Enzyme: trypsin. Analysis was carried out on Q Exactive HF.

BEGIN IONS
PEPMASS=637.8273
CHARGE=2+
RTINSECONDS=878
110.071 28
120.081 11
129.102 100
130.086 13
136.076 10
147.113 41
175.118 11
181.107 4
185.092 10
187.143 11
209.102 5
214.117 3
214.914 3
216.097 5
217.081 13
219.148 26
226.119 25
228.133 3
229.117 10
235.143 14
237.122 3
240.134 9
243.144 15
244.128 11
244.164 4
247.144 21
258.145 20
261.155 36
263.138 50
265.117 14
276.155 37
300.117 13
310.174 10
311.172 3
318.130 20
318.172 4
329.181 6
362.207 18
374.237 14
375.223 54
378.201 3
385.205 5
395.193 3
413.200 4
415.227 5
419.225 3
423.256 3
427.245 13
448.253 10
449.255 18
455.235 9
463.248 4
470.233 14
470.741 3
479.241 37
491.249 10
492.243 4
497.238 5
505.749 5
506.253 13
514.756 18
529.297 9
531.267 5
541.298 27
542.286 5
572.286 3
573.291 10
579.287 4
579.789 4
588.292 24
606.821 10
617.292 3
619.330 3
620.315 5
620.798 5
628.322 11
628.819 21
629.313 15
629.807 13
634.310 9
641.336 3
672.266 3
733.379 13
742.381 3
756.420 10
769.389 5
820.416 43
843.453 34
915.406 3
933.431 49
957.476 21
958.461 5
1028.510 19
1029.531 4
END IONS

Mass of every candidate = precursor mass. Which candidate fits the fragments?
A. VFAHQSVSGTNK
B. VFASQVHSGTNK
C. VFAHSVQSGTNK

C
b and y ions with a match: 15 for A, 14 for B and 18 for C.

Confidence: confident, 99%
Fragment assignments: 110.07 (imm. H); 120.08 (imm. F); 129.10 (y1-H2O); 130.09 (y1-NH3); 147.11 (y1); 219.15 (a2); 243.14 (y2-H2O); 244.13 (y2-NH3); 247.14 (b2); 261.16 (y2); 362.21 (y3); 385.21 (b7++); 419.23 (y4); 427.25 (a4); 455.24 (b4); 470.23 (y9-H2O++); 479.24 (y9++); 505.75 (y10-H2O++); 506.25 (y5); 514.76 (y10++); 579.29 (y11-H2O++); 579.79 (y11-NH3++); 588.29 (y11++); 617.29 (y6-NH3); 628.82 (precursor-H2O++); 629.31 (precursor-NH3++); 634.31 (y6); 641.34 (b6); 733.38 (y7); 769.39 (b7); 820.42 (y8); 957.48 (y9); 1028.51 (y10)